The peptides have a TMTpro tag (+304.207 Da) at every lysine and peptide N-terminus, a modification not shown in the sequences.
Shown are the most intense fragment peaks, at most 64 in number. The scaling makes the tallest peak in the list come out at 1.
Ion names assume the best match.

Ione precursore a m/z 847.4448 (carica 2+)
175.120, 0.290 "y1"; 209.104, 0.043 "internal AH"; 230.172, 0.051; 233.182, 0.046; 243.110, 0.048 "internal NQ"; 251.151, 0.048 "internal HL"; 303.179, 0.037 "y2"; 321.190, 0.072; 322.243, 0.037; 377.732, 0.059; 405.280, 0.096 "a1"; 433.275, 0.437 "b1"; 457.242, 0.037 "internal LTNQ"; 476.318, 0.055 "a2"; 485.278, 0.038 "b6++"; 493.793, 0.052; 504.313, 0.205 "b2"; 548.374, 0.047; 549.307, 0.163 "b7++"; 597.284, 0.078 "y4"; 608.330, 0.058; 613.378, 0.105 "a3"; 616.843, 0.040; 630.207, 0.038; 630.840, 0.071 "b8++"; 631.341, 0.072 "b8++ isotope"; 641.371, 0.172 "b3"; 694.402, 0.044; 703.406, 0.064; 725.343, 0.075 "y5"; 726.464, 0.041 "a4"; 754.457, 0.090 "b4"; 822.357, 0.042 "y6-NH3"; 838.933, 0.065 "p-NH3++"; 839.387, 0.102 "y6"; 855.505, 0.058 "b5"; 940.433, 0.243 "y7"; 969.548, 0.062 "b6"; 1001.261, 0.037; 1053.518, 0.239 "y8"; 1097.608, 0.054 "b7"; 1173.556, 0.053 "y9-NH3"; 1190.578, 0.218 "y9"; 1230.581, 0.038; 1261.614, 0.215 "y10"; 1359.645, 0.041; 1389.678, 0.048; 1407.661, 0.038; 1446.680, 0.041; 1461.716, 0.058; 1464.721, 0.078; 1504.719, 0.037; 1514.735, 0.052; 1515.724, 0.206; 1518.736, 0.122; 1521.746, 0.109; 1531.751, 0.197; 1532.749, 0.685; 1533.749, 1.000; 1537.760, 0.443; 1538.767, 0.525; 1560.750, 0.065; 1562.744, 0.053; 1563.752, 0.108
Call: QAHLTNQYMQR, 0.99
Formula: C66[13C]7H117N21[15N]2O21S
Intensity explained: 44%
Backbone bonds with an ion: 10 of 10
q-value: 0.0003
Source protein: Polyadenylate-binding protein 1 (Pabpc1, P29341)
Protein's organism: Mus musculus
Measured neutral mass: 1692.875 Da
Stretches of unproven order: none

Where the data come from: Source species: Mus musculus. Sample conditions: run type: fraction series; material: hippocampus; fraction: 40. Cleavage enzyme: trypsin. For these measurements the instrument was Orbitrap Exploris 480 and fragmentation was done by HCD.